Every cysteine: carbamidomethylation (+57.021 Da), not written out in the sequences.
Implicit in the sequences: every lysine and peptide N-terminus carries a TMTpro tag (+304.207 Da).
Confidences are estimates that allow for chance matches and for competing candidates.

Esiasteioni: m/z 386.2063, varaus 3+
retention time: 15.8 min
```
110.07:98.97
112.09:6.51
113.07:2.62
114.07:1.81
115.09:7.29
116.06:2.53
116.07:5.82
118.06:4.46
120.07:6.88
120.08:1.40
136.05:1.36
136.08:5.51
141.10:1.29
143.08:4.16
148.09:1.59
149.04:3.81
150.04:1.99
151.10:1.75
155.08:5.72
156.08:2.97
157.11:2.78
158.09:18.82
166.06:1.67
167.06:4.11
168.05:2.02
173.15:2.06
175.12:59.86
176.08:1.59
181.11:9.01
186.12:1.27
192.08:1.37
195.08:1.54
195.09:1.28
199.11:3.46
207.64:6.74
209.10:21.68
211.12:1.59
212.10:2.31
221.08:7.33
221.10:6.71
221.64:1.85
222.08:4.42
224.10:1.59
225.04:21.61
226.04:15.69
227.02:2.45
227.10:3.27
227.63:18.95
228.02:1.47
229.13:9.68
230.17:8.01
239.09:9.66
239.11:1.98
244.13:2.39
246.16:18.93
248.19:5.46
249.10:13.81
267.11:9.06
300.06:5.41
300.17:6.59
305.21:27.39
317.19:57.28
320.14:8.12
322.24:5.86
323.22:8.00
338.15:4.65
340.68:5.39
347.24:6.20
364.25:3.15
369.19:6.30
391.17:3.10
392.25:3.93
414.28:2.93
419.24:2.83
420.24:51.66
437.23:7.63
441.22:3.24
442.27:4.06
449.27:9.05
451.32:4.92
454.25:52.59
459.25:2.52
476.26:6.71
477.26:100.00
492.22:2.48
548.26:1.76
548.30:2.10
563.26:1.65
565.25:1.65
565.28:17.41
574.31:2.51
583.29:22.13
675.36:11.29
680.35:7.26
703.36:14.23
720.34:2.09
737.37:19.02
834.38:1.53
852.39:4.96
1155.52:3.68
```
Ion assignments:
* 175.12 = y1 +R
* 246.16 = y2 +A
* 317.19 = y3 +A
* 454.25 = y4 +H
* 227.63 = y4²⁺
* 583.29 = y5 +E
* 680.35 = y6 +P
* 340.68 = y6²⁺
* 737.37 = y7 +G
* 369.19 = y7²⁺
* 420.24 = b1 +D
* 477.26 = b2 +G
* 574.31 = b3 +P
* 703.36 = b4 +E
* 157.11 = y1-H2O
* 158.09 = y1-NH3
* 229.13 = y2-NH3
* 300.17 = y3-NH3
* 437.23 = y4-NH3
* 565.28 = y5-H2O
* 720.34 = y7-NH3
* 459.25 = b2-H2O
* 392.25 = a1
* 449.27 = a2
* 675.36 = a4
* 115.09 = int AA-CO
* 143.08 = int AA
* 155.08 = int GP
* 181.11 = int HA-CO
* 199.11 = int PE-CO
* 209.10 = int HA
* 227.10 = int PE
* 239.11 = int EH-CO
* 249.10 = int EH-H2O
* 267.11 = int EH
* 320.14 = int EHA-H2O
* 338.15 = int EHA
* 110.07 = imm(H)
* 112.09 = imm(R-NH3)
* 305.21 = intact tag
Call: DGPEHAAR
How sure: 99%
Alternative assignments: none close
Modified residues: only the fixed ones; Calculated mass: 1155.5957 Da; Bond coverage: 7 of 7; Protein: Segment polarity protein dishevelled homolog DVL-3 (Dvl3, Q61062); Species: Mus musculus; Residues whose order the peaks leave open: none

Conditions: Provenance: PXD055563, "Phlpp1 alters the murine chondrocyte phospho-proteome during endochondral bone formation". Taxonomy: Mus musculus. Sample conditions: material: chondrocytes; extract: total protein (unenriched); fraction: 07. The peptides come from proteins digested with trypsin. Run on Orbitrap Fusion Lumos.